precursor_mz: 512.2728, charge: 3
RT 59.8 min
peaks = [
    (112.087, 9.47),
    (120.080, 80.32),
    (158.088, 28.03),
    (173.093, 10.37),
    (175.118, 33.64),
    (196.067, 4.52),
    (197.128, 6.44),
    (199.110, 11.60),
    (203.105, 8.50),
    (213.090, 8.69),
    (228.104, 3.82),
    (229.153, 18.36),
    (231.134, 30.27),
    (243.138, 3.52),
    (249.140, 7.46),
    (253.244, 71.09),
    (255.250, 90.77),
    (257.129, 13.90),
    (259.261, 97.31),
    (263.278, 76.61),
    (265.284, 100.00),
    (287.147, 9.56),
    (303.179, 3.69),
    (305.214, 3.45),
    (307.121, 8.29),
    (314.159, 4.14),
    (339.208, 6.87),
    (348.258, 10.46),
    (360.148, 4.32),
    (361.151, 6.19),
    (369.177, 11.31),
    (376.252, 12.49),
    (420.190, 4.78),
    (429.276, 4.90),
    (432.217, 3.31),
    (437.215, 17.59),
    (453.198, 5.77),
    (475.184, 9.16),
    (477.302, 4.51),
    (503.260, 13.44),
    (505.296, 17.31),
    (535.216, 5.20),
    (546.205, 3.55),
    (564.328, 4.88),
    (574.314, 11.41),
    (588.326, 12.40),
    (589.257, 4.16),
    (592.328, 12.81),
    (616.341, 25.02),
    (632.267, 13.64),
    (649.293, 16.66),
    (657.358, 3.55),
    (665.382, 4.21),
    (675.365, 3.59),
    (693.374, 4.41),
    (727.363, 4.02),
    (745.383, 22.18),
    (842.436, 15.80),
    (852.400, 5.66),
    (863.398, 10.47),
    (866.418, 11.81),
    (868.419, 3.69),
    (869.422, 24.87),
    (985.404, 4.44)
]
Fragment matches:
112.087 → imm(R-NH3)
175.118 → y_1
303.179 → y_2
305.214 → whole tag
348.258 → a_1
376.252 → b_1
432.217 → y_3
477.302 → a_2
503.260 → y_4
505.296 → b_2
564.328 → a_3
574.314 → b_3-H2O
592.328 → b_3
616.341 → y_5
665.382 → a_4
675.365 → b_4-H2O
693.374 → b_4
727.363 → y_6-H2O
745.383 → y_6
842.436 → y_7
Leading candidate: (+304.21)-AESTPEIAEQR
Assignment confidence: 0.99
Modifications: a TMTpro tag on the N-terminus | Molecular formula: C58[13C]7H108N16[15N]2O24 | Calculated monoisotopic mass: 1533.7959 Da | Intensity explained: 20% | Bonds covered: 10 of 10 | Order taken from the database: none

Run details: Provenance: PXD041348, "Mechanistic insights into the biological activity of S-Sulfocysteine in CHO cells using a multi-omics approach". Organism: Cricetulus griseus. Recorded for this sample: run type: fraction series; strain: CHO-K1 GS; material: cells; extract: tryptic peptides, high pH reversed-phase fraction; fraction: fraction 1. The proteins were cleaved with trypsin. Tandem mass spectra were obtained on timsTOF Pro.